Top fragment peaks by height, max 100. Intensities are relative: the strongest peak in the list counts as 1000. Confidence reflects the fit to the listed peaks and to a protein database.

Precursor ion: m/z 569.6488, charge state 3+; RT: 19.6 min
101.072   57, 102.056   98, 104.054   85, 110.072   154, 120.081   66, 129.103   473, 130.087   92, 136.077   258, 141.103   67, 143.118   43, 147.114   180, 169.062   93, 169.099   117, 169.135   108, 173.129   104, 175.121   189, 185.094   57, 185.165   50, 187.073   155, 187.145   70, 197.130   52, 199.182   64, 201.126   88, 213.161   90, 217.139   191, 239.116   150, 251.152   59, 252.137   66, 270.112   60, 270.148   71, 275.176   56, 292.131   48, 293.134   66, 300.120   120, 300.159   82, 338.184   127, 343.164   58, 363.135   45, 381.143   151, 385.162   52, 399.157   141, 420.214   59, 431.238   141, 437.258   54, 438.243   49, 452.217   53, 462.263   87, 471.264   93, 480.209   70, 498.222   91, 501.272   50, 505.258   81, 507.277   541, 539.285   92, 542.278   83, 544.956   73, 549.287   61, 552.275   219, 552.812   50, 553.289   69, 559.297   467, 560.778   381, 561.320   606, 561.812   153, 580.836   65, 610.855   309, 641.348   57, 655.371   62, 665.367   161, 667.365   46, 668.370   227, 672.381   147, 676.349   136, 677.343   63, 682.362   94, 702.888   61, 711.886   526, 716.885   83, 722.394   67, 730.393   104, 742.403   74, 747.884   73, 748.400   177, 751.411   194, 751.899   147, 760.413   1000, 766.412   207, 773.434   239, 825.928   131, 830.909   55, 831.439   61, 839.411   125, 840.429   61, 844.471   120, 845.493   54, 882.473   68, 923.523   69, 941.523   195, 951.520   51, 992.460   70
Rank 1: THVVDLTPATIQANAR (secure)
Modifications: none
Mass error: +7.9 ppm
Intensity explained: 25%
Cleavages seen: 12 of 15
From protein: Glucosamine-6-phosphate deaminase (nagB, A0A8S0W452)
Taxon: Acididesulfobacillus acetoxydans
Fragment ions: 101.072 imm Q, 110.072 imm H, 175.121 y1, 239.116 b2, 252.137 internal TPA-H2O, 270.148 internal TPA, 338.184 b3, 431.238 y4, 437.258 b4, 462.263 y9-H2O 2+, 471.264 y9 2+, 542.278 y5-NH3, 552.275 b5, 559.297 y5, 665.367 b6, 672.381 y6, 722.394 b14-H2O 2+, 748.400 b7-H2O, 766.412 b7, 773.434 y7, 844.471 y8, 923.523 y9-H2O, 941.523 y9

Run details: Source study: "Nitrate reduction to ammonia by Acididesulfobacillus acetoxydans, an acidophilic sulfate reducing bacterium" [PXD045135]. The sample was prepared from Acididesulfobacillus acetoxydans. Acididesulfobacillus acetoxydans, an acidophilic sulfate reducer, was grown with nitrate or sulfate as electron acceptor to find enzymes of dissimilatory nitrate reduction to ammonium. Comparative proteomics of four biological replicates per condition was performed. The sample: strain: DSM 29876; material: cells; medium: anoxic basal medium with glycerol and yeast extract; time: mid-exponential phase; treatment: nitrate as electron acceptor (20 mM nitrate). The digesting enzyme was trypsin. Acquisition details: instrument Orbitrap Exploris 480, fragmentation HCD.